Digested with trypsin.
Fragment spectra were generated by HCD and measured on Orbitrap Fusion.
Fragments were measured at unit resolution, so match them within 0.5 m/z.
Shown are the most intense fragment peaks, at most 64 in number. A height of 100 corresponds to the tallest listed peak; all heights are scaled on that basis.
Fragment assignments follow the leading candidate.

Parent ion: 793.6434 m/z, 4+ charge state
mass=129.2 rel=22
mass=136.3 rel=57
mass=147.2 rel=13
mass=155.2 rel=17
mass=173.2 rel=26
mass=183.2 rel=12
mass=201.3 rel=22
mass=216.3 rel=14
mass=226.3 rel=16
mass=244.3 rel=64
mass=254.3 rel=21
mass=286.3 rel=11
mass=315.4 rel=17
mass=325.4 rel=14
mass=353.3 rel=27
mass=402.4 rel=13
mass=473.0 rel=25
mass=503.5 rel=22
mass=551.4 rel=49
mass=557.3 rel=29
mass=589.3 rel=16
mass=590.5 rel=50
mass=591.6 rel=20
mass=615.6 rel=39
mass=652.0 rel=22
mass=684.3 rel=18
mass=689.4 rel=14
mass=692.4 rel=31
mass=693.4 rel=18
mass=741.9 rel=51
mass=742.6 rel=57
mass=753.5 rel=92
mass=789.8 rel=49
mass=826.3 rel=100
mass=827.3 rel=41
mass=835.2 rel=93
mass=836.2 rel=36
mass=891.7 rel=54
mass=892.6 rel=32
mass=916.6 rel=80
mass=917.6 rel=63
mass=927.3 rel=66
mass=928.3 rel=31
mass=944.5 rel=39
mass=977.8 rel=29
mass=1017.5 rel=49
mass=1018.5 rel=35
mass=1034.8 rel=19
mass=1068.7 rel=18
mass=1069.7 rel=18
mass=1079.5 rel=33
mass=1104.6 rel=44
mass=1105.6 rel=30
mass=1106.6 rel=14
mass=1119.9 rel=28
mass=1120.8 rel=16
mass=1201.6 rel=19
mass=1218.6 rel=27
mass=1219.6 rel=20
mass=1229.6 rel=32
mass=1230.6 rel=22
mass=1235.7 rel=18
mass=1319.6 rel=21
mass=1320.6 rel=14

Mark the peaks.
mz,ion
147.2,y1
244.3,y2
315.4,y3
402.4,y4
503.5,y5
590.5,y6
753.5,y7
916.6,y8
1017.5,y9
1104.6,y10
1218.6,y11
1319.6,y12
201.3,b2
944.5,b8
473.0,b8++
1229.6,b11
615.6,b11++
692.4,b13++
741.9,b14++
835.2,b16++
557.3,b16+++
891.7,b17++
927.3,b18++
977.8,b19++
1034.8,b20++
226.3,y2-H2O
183.2,b2-H2O
1119.9,b22-H2O++
173.2,a2
136.3,immonium Y
591.6,y6 13C
1018.5,y9 13C
1105.6,y10 13C
1219.6,y11 13C
1230.6,b11 13C
1320.6,y12 13C

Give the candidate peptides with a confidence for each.
VTEDKKQDPGMPGVVSLATNSTYYSTSAPK 0.99

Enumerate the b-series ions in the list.
b2, b8, b11, b13, b14, b16, b17, b18, b19 and b20.

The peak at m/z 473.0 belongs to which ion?
The m/z 473.0 peak is b8++, meaning the first 8 residues (VTEDKKQD), charge 2+.